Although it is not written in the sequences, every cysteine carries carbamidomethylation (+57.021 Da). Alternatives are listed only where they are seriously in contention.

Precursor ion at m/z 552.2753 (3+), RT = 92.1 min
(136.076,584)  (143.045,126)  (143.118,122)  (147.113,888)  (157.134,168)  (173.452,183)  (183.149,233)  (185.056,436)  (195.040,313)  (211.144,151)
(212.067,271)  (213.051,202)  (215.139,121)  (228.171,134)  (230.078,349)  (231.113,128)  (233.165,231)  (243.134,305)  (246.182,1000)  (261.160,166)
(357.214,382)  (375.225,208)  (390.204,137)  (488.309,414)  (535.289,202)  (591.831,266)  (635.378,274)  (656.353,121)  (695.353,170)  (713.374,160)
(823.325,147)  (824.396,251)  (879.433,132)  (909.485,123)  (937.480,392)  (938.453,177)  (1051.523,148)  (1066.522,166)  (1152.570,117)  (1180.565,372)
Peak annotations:
y1 +K: 147.113
y2 +V: 246.182
y3 +E: 375.225
y4 +L: 488.309
y5 +F: 635.378
y8++ +RDY: 535.289
y9++ +I: 591.831
y10++ +E: 656.353
y11++ +N: 713.374
b2 +DN: 230.078
y2-H2O: 228.171
y3-H2O: 357.214
b2-H2O: 212.067
b2-NH3: 213.051
int EI-CO: 215.139
int FL-CO: 233.165
int EI: 243.134
int FL: 261.160
int FLE: 390.204
immonium Y: 136.076
Possible peptides:
1. DNNEIRDYFLEVK - 0.99
Modifications: none
Backbone bonds with an ion: 9 of 12
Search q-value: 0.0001
Protein match: DNA-directed RNA polymerase subunit beta (rpoB, Q8RHI6)
Location: 212-224
Order not fixed by the main ion series: D1-N2, R6-Y8

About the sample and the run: Sampled organism(s): Fusobacterium nucleatum subsp. nucleatum ATCC 23726. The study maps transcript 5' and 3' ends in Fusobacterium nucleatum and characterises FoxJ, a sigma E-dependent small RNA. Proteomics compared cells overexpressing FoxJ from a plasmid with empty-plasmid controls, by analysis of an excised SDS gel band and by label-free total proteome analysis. The sample: strain: ATCC 23726; material: cells; genome: NZ_CP028109.1. Digestion enzyme: trypsin. How were the spectra acquired? On Orbitrap Fusion, using HCD.